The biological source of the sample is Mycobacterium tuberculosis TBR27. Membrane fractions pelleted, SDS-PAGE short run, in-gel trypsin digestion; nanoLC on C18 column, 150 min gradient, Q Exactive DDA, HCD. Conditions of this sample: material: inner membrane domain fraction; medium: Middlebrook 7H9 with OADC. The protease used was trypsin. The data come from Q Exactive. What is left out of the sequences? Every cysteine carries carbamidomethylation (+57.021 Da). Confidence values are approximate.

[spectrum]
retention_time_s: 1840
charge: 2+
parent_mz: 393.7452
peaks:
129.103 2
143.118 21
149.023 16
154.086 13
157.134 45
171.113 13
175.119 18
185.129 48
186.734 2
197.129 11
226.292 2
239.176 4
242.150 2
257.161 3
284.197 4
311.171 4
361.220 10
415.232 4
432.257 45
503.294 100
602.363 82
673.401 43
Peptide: LAVAASVR (0.99)
Formula: C34H63N11O10 | Calculated mass: 785.4759 Da | Mass error: -0.1 ppm | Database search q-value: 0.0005 | Stretches of unproven order: S6-V7
Identified fragments: 143.12 int(AV-CO), 157.13 a_2, 171.11 int(AV), 175.12 y_1, 185.13 b_2, 242.15 int(AVA), 257.16 y_2-NH3, 284.20 b_3, 361.22 y_3, 415.23 y_4-NH3, 432.26 y_4, 503.29 y_5, 602.36 y_6, 673.40 y_7